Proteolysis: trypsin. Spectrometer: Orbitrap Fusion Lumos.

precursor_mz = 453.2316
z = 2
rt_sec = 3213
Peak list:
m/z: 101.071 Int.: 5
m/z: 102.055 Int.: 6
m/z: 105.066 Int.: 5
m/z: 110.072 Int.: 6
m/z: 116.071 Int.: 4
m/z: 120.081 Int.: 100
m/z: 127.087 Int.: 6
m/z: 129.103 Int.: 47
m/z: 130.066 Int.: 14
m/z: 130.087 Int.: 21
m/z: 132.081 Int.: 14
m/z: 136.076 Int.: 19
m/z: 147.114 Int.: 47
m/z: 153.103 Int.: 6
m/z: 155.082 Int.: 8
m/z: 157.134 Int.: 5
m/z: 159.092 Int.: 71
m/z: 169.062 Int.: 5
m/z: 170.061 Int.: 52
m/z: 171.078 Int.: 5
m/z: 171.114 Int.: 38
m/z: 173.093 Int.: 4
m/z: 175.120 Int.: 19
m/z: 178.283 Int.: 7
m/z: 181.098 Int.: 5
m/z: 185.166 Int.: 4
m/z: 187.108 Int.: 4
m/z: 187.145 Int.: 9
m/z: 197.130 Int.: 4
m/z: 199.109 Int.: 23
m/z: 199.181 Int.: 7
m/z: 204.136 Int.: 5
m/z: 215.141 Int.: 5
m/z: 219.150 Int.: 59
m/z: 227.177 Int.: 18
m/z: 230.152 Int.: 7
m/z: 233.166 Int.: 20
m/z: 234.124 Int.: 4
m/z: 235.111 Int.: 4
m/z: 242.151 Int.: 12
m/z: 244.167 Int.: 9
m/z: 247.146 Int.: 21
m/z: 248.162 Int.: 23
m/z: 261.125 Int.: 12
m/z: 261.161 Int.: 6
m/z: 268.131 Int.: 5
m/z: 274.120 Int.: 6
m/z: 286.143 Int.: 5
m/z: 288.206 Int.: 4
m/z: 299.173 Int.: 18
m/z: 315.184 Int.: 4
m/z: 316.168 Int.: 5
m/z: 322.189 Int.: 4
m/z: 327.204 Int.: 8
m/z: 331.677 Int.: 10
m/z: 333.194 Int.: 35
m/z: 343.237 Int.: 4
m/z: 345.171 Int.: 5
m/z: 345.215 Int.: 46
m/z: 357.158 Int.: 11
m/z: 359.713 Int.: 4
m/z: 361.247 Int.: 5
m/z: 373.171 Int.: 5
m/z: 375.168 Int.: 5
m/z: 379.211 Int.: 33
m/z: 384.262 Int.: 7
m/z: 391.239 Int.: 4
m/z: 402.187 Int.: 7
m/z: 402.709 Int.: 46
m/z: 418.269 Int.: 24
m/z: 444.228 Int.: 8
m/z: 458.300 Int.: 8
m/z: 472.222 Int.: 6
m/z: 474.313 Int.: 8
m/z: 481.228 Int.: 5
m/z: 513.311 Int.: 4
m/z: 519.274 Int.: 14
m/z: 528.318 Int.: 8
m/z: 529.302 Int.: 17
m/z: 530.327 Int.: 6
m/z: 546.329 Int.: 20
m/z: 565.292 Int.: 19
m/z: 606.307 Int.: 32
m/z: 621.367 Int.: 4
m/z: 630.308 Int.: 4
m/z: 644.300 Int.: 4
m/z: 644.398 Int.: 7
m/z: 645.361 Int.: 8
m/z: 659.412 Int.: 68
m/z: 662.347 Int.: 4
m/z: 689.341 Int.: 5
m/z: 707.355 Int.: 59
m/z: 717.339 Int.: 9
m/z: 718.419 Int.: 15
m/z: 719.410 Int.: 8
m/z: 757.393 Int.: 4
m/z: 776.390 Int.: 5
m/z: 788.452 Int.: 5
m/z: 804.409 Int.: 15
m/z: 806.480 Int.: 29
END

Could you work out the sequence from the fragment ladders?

The 2+ precursor at m/z 453.2316 corresponds to a neutral mass of 904.449 Da.

The y series is read from the C-terminus and starts from water plus a proton (19.018):
y1 147.114: +128.096 = K
y2 333.194: +186.080 = W
y3 519.274: +186.080 = W
y4 606.307: +87.033 = S
y5 707.355: +101.048 = T
y6 804.409: +97.054 = P
MH+ exceeds the last y ion by 101.05, corresponding to T

With a calculated mass of 904.444 Da, TPTSWWK is the matched peptide.

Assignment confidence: 99%
Peak identities:
  159.09 W immonium
  707.36 y5+
  129.10 y1-H2O+
  147.11 y1+
  402.71 y6++
  171.11 a2+
  333.19 y2+
  606.31 y4+
  199.11 b2+
  130.09 y1-NH3+
  804.41 y6+
  519.27 y3+
  357.16 internal-TSW-H2O
  444.23 p-H2O++
  472.22 internal-PTSW
  181.10 b2-H2O+
  268.13 internal-PTS-H2O
  375.17 internal-TSW
  689.34 y5-H2O+
  286.14 internal-PTS
  316.17 y2-NH3+
  315.18 y2-H2O+